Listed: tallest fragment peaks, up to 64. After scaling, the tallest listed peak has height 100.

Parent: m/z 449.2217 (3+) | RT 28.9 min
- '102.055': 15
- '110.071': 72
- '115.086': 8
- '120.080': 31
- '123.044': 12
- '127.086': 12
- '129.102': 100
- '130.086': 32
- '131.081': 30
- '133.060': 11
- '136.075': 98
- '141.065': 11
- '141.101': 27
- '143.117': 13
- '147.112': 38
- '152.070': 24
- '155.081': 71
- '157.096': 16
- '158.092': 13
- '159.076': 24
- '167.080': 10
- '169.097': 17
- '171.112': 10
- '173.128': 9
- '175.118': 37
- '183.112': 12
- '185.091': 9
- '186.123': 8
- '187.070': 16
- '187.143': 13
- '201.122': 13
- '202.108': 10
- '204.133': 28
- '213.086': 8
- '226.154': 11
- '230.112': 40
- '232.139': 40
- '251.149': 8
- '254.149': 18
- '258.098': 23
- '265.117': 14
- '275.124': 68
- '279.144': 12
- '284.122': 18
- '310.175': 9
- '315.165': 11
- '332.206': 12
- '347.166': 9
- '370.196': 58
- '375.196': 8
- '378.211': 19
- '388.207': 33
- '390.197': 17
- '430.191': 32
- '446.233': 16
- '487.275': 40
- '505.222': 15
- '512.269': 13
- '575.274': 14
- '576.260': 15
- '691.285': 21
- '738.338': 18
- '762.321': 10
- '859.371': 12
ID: HHIVPADADGEGK, 99%
Chemical formula: C57H88N18O20; Calculated mass: 1344.6422 Da; Precursor mass error: +0.8 ppm; Matched intensity: 43%; Backbone bonds with an ion: 10 of 12; Residues whose order the peaks leave open: G10-E11
Fragment annotation:
147.112 y1 +K
204.133 y2 +G
390.197 y4 +GE
505.222 y5 +D
576.260 y6 +A
691.285 y7 +D
762.321 y8 +A
859.371 y9 +P
430.191 y9++
275.124 b2 +HH
388.207 b3 +I
487.275 b4 +V
129.102 y1-H2O
130.086 y1-NH3
186.123 y2-H2O
315.165 y3-H2O
370.196 b3-H2O
284.122 int(PAD)
102.055 Imm-E
110.071 Imm-H

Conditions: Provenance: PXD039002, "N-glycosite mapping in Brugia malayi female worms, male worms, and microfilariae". Taxon: Brugia malayi. The study maps N-linked glycosylation sites across the proteome of the filarial parasite Brugia malayi at three host stages: adult female worms, adult male worms and microfilariae. Tryptic peptides were deglycosylated with PNGase F in 18O water, either without enrichment (total) or after Fbs1-GYR enrichment of N-glycopeptides. Each stage sample was a pooled lysate analysed in technical triplicate. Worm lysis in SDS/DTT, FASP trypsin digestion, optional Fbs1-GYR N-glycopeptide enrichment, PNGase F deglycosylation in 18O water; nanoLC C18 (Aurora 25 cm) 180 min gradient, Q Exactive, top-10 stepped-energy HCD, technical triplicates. Protease: trypsin. MS instrument: Q Exactive | fragmentation: HCD.